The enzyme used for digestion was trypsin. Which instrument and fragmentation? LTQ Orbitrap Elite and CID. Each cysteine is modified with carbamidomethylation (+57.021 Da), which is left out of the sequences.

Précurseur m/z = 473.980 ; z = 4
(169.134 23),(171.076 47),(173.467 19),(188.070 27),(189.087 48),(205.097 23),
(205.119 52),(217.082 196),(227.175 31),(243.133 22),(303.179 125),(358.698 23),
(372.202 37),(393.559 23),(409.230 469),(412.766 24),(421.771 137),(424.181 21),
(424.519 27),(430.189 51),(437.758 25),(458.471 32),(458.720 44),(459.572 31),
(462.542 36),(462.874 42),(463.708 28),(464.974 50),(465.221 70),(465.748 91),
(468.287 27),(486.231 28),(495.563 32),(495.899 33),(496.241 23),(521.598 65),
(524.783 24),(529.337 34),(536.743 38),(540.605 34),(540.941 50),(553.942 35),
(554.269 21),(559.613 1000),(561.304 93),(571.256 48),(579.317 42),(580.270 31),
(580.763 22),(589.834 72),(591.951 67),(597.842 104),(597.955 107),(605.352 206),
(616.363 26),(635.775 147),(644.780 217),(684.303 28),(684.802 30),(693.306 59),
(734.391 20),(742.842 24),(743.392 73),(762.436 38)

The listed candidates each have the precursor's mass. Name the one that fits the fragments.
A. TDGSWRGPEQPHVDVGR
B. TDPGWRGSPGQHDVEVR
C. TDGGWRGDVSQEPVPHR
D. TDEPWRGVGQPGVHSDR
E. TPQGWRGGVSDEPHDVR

TDGGWRGDVSQEPVPHR, listed as C. The b and y ions that match come to 4 for A, 3 for B, 15 for C, 3 for D and 1 for E.

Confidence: high, 99%
Peak annotations: y3 = 409.230 | y3 2+ = 205.119 | y5 = 605.352 | y5 2+ = 303.179 | y6 = 734.391 | y9 2+ = 524.783 | y12 3+ = 459.572 | y13 3+ = 521.598 | y14 3+ = 540.605 | y15 3+ = 559.613 | y16 3+ = 597.955 | b2 = 217.082 | b12 2+ = 644.780 | b13 2+ = 693.306 | b14 2+ = 742.842 | y6-H2O 2+ = 358.698 | b9-H2O 2+ = 463.708 | b11-H2O 2+ = 571.256 | b12-H2O 2+ = 635.775 | b13-H2O 2+ = 684.303 | a2 = 189.087 | y14 3+ iso1 = 540.941 | b13-H2O 2+ iso1 = 684.802